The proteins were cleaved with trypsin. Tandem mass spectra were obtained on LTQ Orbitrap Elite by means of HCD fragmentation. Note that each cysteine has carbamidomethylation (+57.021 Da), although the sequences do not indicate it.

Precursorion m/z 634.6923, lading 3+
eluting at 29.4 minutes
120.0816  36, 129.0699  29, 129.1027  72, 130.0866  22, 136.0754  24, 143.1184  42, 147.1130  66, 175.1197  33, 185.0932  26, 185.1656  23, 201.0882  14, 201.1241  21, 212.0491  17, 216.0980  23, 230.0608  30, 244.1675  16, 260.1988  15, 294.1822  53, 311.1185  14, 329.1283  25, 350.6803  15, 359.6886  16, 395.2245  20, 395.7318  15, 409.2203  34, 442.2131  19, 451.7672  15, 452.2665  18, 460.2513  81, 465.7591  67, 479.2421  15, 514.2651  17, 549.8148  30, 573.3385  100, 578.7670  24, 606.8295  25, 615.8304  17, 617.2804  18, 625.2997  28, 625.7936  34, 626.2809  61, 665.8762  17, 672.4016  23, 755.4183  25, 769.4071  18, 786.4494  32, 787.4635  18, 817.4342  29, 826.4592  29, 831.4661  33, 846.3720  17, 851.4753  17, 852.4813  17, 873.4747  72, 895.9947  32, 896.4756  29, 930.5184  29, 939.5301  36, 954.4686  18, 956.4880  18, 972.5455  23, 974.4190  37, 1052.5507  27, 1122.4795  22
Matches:
#1 AVTAHHTVLVSNVIGVER (confidence 99%)
Modified residues: none; Molecular formula: C83H140N26O25; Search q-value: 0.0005; Observed mass: 1901.055 Da
Explained peaks:
175.1197: y1
460.2513: y4
573.3385: y5
672.4016: y6
786.4494: y7
873.4747: y8
972.5455: y9
359.6886: b7^2
817.4342: b8
409.2203: b8^2
930.5184: b9
465.7591: b9^2
615.8304: b12^2
769.4071: y7-NH3
350.6803: b7-H2O^2
549.8148: b11-H2O^2
606.8295: b12-H2O^2
143.1184: a2
244.1675: a3